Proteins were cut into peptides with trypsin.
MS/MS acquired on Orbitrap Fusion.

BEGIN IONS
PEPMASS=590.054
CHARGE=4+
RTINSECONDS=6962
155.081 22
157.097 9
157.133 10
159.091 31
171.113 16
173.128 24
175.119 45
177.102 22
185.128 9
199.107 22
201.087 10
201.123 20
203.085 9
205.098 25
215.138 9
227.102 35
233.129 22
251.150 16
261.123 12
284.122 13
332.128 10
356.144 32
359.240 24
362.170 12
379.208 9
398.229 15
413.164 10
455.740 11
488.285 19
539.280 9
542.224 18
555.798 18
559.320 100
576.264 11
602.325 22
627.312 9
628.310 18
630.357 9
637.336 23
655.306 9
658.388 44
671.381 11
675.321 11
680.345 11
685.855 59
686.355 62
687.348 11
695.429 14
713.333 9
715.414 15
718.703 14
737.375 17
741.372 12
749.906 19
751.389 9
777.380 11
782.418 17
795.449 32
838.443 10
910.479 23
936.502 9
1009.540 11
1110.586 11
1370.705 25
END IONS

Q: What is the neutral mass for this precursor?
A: Take the m/z, subtract 1.00728, multiply what remains by 4, and you get 2356.187 Da.

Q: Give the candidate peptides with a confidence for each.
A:
1. FGPEEWLKPYTVDHVAELAR | 0.99

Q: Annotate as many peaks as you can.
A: 155.081 is internal GP, 157.133 is internal LA-CO, 159.091 is imm. W, 171.113 is internal VA, 173.128 is internal TV-CO, 175.119 is y1, 177.102 is a2, 185.128 is internal LA, 199.107 is internal PE-CO, 201.087 is internal AE, 201.123 is internal TV, 205.098 is b2, 227.102 is internal PE, 233.129 is internal PY-CO, 261.123 is internal PY, 284.122 is internal GPE, 356.144 is internal PEE, 359.240 is y3, 362.170 is internal PYT, 398.229 is y7^2+, 413.164 is internal GPEE, 455.740 is y8^2+, 488.285 is y4, 542.224 is b5-H2O, 555.798 is y10^2+, 559.320 is y5, 576.264 is internal PYTVD, 637.336 is y11^2+, 655.306 is internal PEEWL, 658.388 is y6, 685.855 is y12^2+, 686.355 is y12^2+ 13C, 737.375 is y19^3+, 749.906 is y13^2+, 795.449 is y7, 910.479 is y8, 1009.540 is y9, 1110.586 is y10, 1370.705 is y12

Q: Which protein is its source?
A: Ferrochelatase (hemH, Q5LWM0, Ruegeria pomeroyi), residues 243 to 262.

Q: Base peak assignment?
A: m/z 559.320 is labelled y5, which refers to the last 5 residues (AELAR), charge 1+.

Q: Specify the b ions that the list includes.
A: b2.

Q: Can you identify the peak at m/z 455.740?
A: The peak at m/z 455.740 comes from y8^2+, that is, the last 8 residues (DHVAELAR), charge 2+.